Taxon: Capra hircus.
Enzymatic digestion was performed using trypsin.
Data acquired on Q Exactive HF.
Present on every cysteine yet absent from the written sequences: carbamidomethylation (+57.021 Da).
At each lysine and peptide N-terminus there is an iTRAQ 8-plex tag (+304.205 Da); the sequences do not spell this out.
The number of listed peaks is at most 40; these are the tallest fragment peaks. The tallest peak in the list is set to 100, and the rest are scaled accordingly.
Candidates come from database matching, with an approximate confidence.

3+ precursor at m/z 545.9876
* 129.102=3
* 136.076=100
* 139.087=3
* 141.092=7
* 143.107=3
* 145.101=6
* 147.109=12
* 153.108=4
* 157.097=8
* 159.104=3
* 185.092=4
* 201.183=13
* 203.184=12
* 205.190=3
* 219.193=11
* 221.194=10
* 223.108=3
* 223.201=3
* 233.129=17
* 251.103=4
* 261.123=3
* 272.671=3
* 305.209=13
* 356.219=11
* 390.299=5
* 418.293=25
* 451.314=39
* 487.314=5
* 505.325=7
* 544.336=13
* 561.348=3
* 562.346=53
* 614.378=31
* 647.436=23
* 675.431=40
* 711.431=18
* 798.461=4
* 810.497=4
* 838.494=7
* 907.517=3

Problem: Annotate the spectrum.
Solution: y1 +K = 451.314; y2 +Y = 614.378; y3 +P = 711.431; y3(2+) = 356.219; y4 +S = 798.461; b1 +I = 418.293; b2 +S = 505.325; b3 +G = 562.346; b4 +L = 675.431; b5 +Y = 838.494; b2-H2O = 487.314; b3-H2O = 544.336; b6-H2O = 907.517; a1 = 390.299; a4 = 647.436; a5 = 810.497; internal-SP-CO = 157.097; internal-SP = 185.092; internal-YS-CO = 223.108; internal-PY-CO = 233.129; internal-YS = 251.103; internal-PY = 261.123; Imm-Y = 136.076; intact tag = 305.209

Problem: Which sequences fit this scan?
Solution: ISGLYSPYK [secure]

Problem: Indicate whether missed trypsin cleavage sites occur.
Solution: No missed cleavages.

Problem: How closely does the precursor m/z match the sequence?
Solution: Theory gives m/z 545.9904; the error is then -5.1 ppm.

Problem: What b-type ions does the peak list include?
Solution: b1, b2, b3, b4 and b5.

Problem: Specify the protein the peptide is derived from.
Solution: 5'-nucleotidase (NT5E, A0A452E4U4), residues 154 to 162 (not unique: other genes encoding it, 3).